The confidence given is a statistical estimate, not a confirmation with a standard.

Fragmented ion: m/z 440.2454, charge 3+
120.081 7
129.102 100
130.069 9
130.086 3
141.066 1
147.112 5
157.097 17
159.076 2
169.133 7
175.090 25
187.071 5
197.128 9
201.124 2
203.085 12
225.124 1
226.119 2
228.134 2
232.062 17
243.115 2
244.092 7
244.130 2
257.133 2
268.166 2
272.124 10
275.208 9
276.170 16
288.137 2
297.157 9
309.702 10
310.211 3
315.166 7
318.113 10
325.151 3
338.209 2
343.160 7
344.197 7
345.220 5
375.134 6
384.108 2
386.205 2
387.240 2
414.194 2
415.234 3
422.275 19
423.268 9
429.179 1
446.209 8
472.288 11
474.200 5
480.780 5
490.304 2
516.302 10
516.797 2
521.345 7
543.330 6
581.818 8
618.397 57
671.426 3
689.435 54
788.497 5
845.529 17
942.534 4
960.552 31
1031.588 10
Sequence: GVMADGVAPVFKK (0.99)
Mods: none
Monoisotopic mass: 1317.7115 Da
Matched intensity: 87%
Bonds covered: 11 of 12
Organism: Homo sapiens
Fragment matches: 120.081 [imm F], 129.102 [a2], 130.086 [y1-NH3], 147.112 [y1], 157.097 [b2], 159.076 [int. AD-CO], 169.133 [int. PV-CO], 175.090 [int. MA-CO], 187.071 [int. AD], 197.128 [int. PV], 203.085 [int. MA], 228.134 [int. GVA], 244.092 [int. ADG], 268.166 [int. VAP], 272.124 [int. DGV], 275.208 [y2], 276.170 [int. FK], 288.137 [b3], 309.702 [y5 2+], 318.113 [int. MAD], 343.160 [int. ADGV], 344.197 [int. PVF], 345.220 [y6 2+], 375.134 [int. MADG], 415.234 [int. APVF], 422.275 [y3], 423.268 [y8 2+], 446.209 [a5], 472.288 [int. PVFK], 474.200 [b5], 480.780 [y9 2+], 516.302 [y10 2+], 521.345 [y4], 581.818 [y11 2+], 618.397 [y5], 689.435 [y6], 788.497 [y7], 845.529 [y8], 942.534 [y9-H2O], 960.552 [y9], 1031.588 [y10]

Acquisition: The sample was taken from Homo sapiens. Ion dissociation was performed by HCD.